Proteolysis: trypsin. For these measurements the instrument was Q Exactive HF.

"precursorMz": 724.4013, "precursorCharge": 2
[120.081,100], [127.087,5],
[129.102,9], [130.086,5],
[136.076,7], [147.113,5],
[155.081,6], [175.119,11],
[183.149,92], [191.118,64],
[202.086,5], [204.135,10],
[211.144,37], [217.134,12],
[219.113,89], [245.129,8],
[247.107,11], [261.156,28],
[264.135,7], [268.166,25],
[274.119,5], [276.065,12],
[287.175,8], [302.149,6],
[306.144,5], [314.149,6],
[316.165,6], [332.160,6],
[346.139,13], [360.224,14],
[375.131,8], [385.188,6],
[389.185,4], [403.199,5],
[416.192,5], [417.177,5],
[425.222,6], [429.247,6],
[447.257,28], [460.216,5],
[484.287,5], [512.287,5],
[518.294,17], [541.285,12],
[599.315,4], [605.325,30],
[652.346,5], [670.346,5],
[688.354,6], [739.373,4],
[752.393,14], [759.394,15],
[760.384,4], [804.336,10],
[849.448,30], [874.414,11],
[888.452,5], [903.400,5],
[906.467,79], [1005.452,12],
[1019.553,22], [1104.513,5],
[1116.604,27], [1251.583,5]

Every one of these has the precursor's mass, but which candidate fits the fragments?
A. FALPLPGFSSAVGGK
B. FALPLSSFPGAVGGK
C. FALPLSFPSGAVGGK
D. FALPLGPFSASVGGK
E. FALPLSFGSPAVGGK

Final answer: D, FALPLGPFSASVGGK.

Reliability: secure
Annotated peaks: Imm-F = 120.081; internal LP-CO = 183.149; b2 = 219.113; y10 = 906.467; a2 = 191.118; internal LP = 211.144; y7 = 605.325; y9 = 849.448; y3 = 261.156; y5 = 447.257; y12 = 1116.604; internal PLG = 268.166; y11 = 1019.553; y6 = 518.294; y8 = 752.393; y4 = 360.224; internal PF-CO = 217.134; y2 = 204.135; y1-H2O = 129.102; internal PF = 245.129; internal GP = 155.081; b4 = 429.247; internal PFS = 332.160; internal GPF = 302.149; internal PFS-H2O = 314.149; y1 = 147.113; y10-H2O = 888.452; internal PFSA = 403.199; internal FSA = 306.144; y1-NH3 = 130.086; internal GP-CO = 127.087; internal PLGPF = 512.287; internal PLGPFS = 599.315
Probably mixed in: QYAALC[Carbamidomethyl]DVFVMDAFGTAHR, charge 3, m/z 724.67; its peaks: y1 = 175.119; y5 = 541.285; y6 = 688.354; y7 = 759.394; y8 = 874.414; y9 = 1005.452